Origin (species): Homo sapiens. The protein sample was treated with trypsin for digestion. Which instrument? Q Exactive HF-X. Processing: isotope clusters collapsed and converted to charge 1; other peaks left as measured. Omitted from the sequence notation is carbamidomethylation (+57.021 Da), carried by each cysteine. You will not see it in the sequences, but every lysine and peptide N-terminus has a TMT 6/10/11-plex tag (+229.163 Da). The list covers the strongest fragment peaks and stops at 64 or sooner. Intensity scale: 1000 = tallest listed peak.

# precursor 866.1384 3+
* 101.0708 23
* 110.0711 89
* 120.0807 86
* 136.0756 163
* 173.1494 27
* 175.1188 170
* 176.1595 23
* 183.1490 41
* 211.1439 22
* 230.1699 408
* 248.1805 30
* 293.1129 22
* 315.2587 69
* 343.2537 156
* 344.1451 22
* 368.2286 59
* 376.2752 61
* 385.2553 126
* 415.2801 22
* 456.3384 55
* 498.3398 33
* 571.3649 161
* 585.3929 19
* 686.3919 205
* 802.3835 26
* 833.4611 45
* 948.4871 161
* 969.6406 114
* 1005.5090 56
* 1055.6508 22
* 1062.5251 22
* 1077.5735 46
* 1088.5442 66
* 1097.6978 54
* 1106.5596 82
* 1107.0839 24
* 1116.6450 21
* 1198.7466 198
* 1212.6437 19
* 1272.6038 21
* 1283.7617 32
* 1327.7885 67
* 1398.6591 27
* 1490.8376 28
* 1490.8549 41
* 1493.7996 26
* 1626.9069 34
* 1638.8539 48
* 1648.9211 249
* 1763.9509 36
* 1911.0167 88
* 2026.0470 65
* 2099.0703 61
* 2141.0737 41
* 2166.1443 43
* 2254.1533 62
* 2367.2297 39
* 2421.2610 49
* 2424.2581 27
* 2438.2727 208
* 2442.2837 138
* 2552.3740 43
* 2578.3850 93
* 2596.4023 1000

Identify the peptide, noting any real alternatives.
#1 LLDDFDGTYETQGGKIPIR	firm

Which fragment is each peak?
immonium Q = 101.0708, immonium F = 120.0807, immonium Y = 136.0756, y1+ = 175.1188, internal-IP-CO = 183.1490, internal-IP = 211.1439, intact tag = 230.1699, internal-YE = 293.1129, a1+ = 315.2587, b1+ = 343.2537, internal-LDD = 344.1451, y3-NH3+ = 368.2286, y3+ = 385.2553, b2+ = 456.3384, y4+ = 498.3398, b3+ = 571.3649, internal-GGKI = 585.3929, b4+ = 686.3919, b5+ = 833.4611, b6+ = 948.4871, y7+ = 969.6406, b7+ = 1005.5090, y17-NH3++ = 1062.5251, b8-H2O+ = 1088.5442, y8+ = 1097.6978, b8+ = 1106.5596, y9+ = 1198.7466, y10+ = 1327.7885, b10+ = 1398.6591, y11+ = 1490.8549, y13+ = 1648.9211, y14+ = 1763.9509, y15+ = 1911.0167, y16+ = 2026.0470, b15+ = 2099.0703, y17+ = 2141.0737, y18+ = 2254.1533, prec+ = 2596.4023